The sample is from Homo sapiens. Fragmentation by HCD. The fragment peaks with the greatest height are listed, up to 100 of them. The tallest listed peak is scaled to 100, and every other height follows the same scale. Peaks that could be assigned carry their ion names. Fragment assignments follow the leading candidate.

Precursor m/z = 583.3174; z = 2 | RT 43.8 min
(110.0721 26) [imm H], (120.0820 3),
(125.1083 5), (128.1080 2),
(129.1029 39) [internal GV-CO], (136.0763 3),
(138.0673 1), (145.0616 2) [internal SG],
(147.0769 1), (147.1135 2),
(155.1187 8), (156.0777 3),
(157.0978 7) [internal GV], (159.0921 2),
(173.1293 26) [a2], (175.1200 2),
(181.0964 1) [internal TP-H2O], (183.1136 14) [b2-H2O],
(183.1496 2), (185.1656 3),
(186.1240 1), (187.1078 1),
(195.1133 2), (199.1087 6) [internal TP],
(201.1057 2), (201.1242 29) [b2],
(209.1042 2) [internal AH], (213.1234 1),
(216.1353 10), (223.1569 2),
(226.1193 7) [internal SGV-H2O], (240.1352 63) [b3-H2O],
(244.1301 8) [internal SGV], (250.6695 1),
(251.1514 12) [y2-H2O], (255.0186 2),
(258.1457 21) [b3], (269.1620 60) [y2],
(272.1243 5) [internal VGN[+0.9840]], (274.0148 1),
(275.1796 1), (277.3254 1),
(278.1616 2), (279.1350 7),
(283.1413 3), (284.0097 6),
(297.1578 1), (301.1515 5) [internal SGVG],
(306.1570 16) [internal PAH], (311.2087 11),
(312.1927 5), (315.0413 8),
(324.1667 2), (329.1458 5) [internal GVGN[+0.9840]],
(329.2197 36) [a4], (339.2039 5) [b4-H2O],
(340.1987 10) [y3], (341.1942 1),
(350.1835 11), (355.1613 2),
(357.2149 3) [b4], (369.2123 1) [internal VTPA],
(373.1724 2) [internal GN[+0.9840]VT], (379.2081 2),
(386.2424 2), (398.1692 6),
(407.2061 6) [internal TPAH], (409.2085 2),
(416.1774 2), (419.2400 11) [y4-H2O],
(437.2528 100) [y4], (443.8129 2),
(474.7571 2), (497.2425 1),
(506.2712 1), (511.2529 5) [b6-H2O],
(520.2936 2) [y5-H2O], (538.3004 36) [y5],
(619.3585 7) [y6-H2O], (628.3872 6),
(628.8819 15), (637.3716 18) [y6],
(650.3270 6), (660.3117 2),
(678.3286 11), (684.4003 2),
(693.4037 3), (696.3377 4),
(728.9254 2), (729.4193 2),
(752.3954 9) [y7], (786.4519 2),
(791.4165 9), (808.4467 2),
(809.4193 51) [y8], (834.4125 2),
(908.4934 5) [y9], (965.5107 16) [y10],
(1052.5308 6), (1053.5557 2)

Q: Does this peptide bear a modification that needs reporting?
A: Yes, specifically deamidation on N6.

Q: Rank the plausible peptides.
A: LSGVGN[+0.9840]VTPAHL (near certain)

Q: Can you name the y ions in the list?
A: y2, y3, y4, y5, y6, y7, y8, y9 and y10.